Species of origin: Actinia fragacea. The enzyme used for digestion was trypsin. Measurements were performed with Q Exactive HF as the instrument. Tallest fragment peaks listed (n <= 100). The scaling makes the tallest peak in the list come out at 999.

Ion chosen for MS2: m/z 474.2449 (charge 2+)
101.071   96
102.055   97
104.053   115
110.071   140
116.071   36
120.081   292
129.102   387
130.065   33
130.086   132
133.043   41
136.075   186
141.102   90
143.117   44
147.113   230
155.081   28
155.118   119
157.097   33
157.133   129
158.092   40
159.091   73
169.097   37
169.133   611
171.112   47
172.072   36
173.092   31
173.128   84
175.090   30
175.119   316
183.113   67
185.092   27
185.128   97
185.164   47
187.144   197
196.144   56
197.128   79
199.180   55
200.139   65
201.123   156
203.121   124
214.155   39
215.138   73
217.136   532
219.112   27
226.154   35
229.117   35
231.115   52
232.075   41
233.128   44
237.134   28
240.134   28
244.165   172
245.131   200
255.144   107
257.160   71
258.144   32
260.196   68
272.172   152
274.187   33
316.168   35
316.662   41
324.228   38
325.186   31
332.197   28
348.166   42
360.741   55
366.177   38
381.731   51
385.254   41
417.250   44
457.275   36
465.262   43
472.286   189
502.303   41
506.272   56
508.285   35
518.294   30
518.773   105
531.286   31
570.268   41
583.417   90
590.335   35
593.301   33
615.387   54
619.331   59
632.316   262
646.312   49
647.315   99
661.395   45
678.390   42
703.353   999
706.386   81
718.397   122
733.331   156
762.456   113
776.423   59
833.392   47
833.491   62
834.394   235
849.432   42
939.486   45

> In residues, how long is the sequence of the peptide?
Length: 8 residues.

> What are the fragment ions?
| m/z | ion |
|---|---|
| 175.119 | y1 |
| 272.172 | y2 |
| 385.254 | y3 |
| 472.286 | y4 |
| 632.316 | y5 |
| 316.662 | y5++ |
| 703.353 | y6 |
| 834.394 | y7 |
| 245.131 | b2 |
| 316.168 | b3 |
| 158.092 | y1-NH3 |
| 255.144 | y2-NH3 |
| 217.136 | a2 |
| 104.053 | M immonium |
| 133.043 | C(cam) immonium |

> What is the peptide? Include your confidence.
1) LMAC[+57.0215]SLPR (99%)

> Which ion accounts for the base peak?
You are looking at y6 at m/z 703.353, which corresponds to the last 6 residues (ACSLPR), charge 1+.

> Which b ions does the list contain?
b2 and b3.

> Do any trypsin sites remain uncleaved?
No, none.

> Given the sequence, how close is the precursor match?
+2.5 ppm, based on a calculated m/z of 474.2437.